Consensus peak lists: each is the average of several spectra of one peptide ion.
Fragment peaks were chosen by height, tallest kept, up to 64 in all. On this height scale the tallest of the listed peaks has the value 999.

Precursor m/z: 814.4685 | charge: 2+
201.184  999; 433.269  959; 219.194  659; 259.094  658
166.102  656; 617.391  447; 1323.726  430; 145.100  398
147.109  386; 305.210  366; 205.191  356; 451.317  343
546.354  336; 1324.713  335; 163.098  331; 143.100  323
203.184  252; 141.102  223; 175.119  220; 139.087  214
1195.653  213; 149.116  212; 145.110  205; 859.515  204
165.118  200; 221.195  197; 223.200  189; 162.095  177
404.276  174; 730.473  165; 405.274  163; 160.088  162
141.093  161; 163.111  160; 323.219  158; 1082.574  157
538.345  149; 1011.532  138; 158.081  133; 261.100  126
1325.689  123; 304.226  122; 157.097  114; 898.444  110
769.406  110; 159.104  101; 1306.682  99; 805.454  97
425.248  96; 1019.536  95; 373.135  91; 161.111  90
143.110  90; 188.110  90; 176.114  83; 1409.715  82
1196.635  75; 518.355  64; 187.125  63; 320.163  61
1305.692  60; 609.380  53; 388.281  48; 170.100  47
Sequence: [iTRAQ8plex]-QLALEC[Carbamidomethyl]ASK[iTRAQ8plex], high
PTMs: an iTRAQ 8-plex tag on the N-terminus, carbamidomethylation on C6 and an iTRAQ 8-plex tag on K9
Elemental formula: C56[13C]14H122N18[15N]2O21S
Theoretical neutral mass: 1626.9225 Da
Species: Escherichia coli
Residues whose order the peaks leave open: none
Fragment annotation: 451.317 y1, 538.345 y2, 609.380 y3, 769.406 y4, 898.444 y5, 1011.532 y6, 1082.574 y7, 1195.653 y8, 433.269 b1, 546.354 b2, 617.391 b3, 730.473 b4, 859.515 b5, 1019.536 b6, 405.274 a1, 518.355 a2, 805.454 prec-H2O++, 305.210 whole tag

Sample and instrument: Taxon: Escherichia coli. Acquired with HCD fragmentation.